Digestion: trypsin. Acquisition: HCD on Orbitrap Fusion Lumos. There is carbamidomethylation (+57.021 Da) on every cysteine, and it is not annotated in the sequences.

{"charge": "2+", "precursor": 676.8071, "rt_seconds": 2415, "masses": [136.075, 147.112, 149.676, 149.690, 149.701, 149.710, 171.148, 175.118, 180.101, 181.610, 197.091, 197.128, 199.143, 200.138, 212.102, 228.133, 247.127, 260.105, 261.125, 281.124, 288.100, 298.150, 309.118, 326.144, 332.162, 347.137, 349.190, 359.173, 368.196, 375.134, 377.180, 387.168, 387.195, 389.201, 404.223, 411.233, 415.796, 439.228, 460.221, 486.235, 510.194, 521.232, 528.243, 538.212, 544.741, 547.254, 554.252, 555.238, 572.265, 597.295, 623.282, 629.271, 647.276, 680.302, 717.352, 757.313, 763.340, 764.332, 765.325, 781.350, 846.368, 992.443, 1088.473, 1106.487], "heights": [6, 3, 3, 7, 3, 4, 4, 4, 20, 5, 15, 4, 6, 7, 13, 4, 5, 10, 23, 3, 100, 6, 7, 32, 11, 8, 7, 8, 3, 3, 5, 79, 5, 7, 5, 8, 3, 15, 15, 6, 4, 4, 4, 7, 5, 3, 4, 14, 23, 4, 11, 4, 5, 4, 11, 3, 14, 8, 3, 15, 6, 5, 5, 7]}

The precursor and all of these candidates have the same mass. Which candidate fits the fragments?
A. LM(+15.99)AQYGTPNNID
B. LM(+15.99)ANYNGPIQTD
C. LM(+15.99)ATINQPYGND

The answer is A, LM(+15.99)AQYGTPNNID.

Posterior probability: 99%
Ion assignments: 136.08 immonium Y | 197.13 b2-CH4SO | 247.13 y2 | 261.13 b2 | 326.14 int(PNN) | 332.16 b3 | 347.14 int(M(+15.99)AQ) | 439.23 int(PNNI) | 460.22 b4 | 554.25 y5-H2O | 555.24 y5-NH3 | 572.27 y5 | 623.28 b5 | 680.30 b6 | 717.35 b7-CH4SO | 763.34 b7-H2O | 781.35 b7 | 992.44 b9 | 1088.47 b10-H2O | 1106.49 b10